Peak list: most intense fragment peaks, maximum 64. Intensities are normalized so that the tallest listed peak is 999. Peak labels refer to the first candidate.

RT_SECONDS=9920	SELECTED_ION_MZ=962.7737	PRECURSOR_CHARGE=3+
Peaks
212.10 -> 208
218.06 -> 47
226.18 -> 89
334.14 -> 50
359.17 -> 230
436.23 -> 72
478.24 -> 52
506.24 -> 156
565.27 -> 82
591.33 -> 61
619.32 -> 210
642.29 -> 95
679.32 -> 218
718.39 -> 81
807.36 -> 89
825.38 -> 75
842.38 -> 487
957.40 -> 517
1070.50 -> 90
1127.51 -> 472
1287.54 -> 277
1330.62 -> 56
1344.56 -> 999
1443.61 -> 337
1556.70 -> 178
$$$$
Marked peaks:
436.23 → y(3)
565.27 → y(4)
679.32 → y(5)
842.38 → y(6)
957.40 → y(7)
1070.50 → y(8)
1127.51 → y(9)
1287.54 → y(10)
1344.56 → y(11)
1443.61 → y(12)
1556.70 → y(13)
334.14 → b(3)
825.38 → b(8)
1330.62 → b(12)
807.36 → b(8)-H2O
212.10 → int(PN)
218.06 → int(GC[Carbamidomethyl])
359.17 → int(PNF)
506.24 → int(PNFF)
619.32 → int(PNFFL)
718.39 → int(PNFFLV)
Putative peptide: ADFTGFSVPNFFLVGC[Carbamidomethyl]GLDYNENFR [near certain]
Modified residues: carbamidomethylation on C16 | Elemental formula: C133H184N32O39S | Matched intensity: 94% | Backbone bonds with an ion: 13 of 24 | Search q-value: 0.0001 | Protein: Hypoxanthine phosphoribosyltransferase (PBANKA_1210800, A0A509AN79) | Protein positions: 186-210

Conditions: Digested with trypsin. Data were collected on Q Exactive Plus.